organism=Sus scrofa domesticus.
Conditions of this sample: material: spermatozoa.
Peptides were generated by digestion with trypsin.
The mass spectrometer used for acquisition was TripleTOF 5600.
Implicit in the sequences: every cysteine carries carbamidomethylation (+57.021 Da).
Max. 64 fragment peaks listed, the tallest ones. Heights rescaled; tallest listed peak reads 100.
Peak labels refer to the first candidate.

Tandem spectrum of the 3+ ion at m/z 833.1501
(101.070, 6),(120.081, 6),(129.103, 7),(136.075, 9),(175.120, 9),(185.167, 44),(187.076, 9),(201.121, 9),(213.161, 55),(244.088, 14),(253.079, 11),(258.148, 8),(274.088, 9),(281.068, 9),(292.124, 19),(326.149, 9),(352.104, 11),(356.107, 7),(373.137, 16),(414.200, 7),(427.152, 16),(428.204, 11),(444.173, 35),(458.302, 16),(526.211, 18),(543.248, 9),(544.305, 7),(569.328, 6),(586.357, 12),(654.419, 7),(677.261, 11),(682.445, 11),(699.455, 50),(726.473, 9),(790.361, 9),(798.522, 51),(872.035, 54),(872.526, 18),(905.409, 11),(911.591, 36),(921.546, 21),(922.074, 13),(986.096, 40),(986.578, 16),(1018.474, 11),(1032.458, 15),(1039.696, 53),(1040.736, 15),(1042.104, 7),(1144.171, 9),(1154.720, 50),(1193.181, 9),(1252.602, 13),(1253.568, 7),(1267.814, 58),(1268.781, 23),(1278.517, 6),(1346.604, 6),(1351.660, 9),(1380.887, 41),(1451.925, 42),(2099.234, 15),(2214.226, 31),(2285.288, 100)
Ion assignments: 101.070 immonium Q, 136.075 immonium Y, 175.120 y1, 185.167 a2, 213.161 b2, 373.137 internal-DQE, 414.200 internal-VADQ, 444.173 internal-ADQE, 458.302 y4, 586.357 y5, 682.445 y12-NH3(2+), 699.455 y6, 726.473 y13(2+), 798.522 y7, 872.035 y15(2+), 911.591 y8, 921.546 y16(2+), 986.096 y17(2+), 1039.696 y9, 1154.720 y10, 1267.814 y11, 1380.887 y12, 1451.925 y13, 2099.234 y18, 2214.226 y19, 2285.288 y20
Peptide call: IVADQEVYQALLDKLVLQGLLR
Confidence: confident, 99%
Calculated mass: 2496.4316 Da | Precursor error: -1.2 ppm | Matched intensity: 68% | Protein match: ATPase H+ transporting V1 subunit E2 (ATP6V1E2, A0A4X1SHU1) | Position in protein: 180-201 | Residues whose order the peaks leave open: I1-V2, Y8-Q9, G19-L21